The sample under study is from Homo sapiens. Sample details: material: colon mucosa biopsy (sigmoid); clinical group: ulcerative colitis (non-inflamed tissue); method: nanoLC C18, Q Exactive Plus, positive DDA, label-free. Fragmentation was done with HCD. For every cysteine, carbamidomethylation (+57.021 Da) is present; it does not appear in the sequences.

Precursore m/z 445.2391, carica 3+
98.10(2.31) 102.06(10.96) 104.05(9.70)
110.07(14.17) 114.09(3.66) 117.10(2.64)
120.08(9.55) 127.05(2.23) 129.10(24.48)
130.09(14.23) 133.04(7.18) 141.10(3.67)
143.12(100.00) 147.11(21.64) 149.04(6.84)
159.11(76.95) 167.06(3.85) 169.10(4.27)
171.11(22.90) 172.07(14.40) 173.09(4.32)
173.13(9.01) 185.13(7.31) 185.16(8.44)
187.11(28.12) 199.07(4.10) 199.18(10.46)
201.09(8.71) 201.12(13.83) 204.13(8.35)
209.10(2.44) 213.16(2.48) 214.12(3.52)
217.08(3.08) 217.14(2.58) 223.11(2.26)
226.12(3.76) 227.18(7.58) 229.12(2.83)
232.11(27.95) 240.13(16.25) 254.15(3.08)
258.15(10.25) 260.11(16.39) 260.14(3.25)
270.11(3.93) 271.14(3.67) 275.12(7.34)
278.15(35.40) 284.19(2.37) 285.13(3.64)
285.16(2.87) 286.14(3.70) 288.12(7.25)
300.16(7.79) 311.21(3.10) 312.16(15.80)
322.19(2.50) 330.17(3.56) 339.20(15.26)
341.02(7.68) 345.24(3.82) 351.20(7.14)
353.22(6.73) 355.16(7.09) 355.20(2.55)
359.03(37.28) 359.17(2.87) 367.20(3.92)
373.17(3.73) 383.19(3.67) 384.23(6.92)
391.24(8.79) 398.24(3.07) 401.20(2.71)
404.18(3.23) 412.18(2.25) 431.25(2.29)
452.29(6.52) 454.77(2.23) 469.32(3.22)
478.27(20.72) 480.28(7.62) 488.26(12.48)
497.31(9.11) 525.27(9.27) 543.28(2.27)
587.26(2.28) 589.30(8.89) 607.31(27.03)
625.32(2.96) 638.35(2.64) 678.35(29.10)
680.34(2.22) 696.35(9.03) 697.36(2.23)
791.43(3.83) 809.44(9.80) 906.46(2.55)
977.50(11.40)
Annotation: 143.12 -> a2; 278.15 -> y2; 678.35 -> y6; 607.31 -> y5; 129.10 -> y1-H2O; 171.11 -> b2; 147.11 -> y1; 478.27 -> y4; 240.13 -> b3-H2O; 312.16 -> ESI-H2O internal; 339.20 -> b4-H2O; 130.09 -> y1-NH3; 977.50 -> y9; 102.06 -> Imm-E; 258.15 -> b3; 104.05 -> Imm-M; 525.27 -> b6-H2O; 589.30 -> y5-H2O; 391.24 -> y3; 300.16 -> ADL internal; 288.12 -> AES internal; 270.11 -> AES-H2O internal; 791.43 -> y7; 373.17 -> SVAD internal; 286.14 -> VAD internal; 330.17 -> ESI internal; 260.14 -> y2-H2O; 401.20 -> LAES internal; 638.35 -> b7-H2O; 906.46 -> y8; 543.28 -> b6
Call: GLSVADLAESIMK
Confidence: 0.99
Modifications: none | Calculated monoisotopic mass: 1332.6959 Da | Bond coverage: 11 of 12 | Protein match: L-lactate dehydrogenase A chain (LDHA, P00338) | Protein's organism: Homo sapiens